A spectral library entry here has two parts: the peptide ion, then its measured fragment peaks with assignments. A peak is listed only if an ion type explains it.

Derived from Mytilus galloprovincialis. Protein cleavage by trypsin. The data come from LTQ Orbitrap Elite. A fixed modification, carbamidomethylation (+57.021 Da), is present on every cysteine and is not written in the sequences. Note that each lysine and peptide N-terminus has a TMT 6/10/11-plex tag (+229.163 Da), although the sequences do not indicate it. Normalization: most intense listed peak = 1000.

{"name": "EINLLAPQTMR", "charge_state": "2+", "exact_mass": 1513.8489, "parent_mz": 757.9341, "mz_array": [230.1707, 586.3405, 359.2134, 699.4243, 812.5102, 331.2184, 175.1192, 472.2970, 1043.5681, 883.5464, 615.2926, 1156.6567, 632.3188, 671.4294, 703.3569, 327.1669, 816.4379, 444.3019, 341.2191, 686.3276, 289.1334, 929.5237, 309.1562, 558.3461, 784.5161, 306.1594], "intensity_array": [1000, 923, 873, 839, 596, 540, 421, 391, 386, 377, 367, 339, 330, 317, 280, 260, 235, 209, 170, 135, 124, 108, 106, 90, 85, 79], "label": ["tag ion", "b3", "b1", "b4", "b5", "a1", "y1", "b2", "y9", "b6", "y5-NH3", "y10", "y5", "a4", "y6", "int PQT", "y7", "a2", "int INL", "y6-NH3", "y2-NH3", "y8", "int PQT-H2O", "a3", "a5", "y2"]}
Confidence: 0.99